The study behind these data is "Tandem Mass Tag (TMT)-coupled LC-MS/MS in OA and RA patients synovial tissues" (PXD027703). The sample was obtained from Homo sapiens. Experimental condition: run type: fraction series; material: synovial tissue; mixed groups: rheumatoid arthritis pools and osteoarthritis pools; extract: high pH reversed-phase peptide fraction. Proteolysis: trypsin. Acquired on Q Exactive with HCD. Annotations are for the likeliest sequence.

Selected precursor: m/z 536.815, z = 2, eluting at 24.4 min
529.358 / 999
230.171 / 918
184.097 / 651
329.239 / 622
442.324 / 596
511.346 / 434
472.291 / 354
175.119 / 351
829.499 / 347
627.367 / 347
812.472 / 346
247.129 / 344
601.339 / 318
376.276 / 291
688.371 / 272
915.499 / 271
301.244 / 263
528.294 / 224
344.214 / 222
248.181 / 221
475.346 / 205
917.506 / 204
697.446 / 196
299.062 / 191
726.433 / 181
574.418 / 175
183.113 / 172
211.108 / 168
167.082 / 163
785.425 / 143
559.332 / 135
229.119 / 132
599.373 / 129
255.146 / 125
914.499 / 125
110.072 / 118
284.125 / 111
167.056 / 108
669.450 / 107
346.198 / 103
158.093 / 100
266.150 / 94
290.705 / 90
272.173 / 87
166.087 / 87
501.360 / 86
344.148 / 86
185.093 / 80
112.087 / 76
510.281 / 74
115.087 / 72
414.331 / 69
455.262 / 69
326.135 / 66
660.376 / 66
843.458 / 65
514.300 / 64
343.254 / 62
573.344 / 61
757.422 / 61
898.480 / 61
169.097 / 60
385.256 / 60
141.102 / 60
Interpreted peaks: y1 +R = 175.119 | y2 +P = 272.173 | y3 +I = 385.256 | y4 +E = 514.300 | b3 +(tmt)-SLE = 559.332 | b4 +E = 688.371 | y1-NH3 = 158.093 | y2-NH3 = 255.146 | a4 = 660.376 | precursor-NH3²⁺ = 528.294 | imm R-NH3 = 112.087 | cleaved tag = 230.171
Shortlist:
- (tmt)-SLEEIPR	90%
PTMs: a TMT 6/10/11-plex tag on the N-terminus
Theoretical neutral mass: 1071.6127 Da
Intensity explained: 19%
Backbone bonds with an ion: 4 of 6
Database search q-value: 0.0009
Taxon: Homo sapiens
Residues whose order the peaks leave open: S1-E3